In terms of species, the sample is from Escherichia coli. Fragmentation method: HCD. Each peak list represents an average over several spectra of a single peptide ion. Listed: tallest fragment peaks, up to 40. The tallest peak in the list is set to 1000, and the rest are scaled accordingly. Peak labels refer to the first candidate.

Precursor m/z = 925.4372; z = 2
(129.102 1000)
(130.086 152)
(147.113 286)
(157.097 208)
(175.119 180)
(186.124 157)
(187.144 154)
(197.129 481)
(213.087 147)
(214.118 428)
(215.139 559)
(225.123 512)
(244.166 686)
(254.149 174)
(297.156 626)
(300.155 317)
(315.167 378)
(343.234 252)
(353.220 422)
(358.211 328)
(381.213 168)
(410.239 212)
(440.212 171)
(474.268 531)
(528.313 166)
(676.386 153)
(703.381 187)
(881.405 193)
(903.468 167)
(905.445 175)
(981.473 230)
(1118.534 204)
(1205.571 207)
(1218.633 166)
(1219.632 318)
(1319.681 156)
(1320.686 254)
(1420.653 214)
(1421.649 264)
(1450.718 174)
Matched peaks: {"129.102": "y(1)-H2O", "130.086": "y(1)-NH3", "147.113": "y(1)", "440.212": "b(5)-H2O", "703.381": "y(7)", "881.405": "y(17)-NH3++", "905.445": "y(9)"}
Peptide candidates: {"ATIDGLENMN(deam)SPAM(ox)VAAK": 0.55, "something unlisted": 0.45}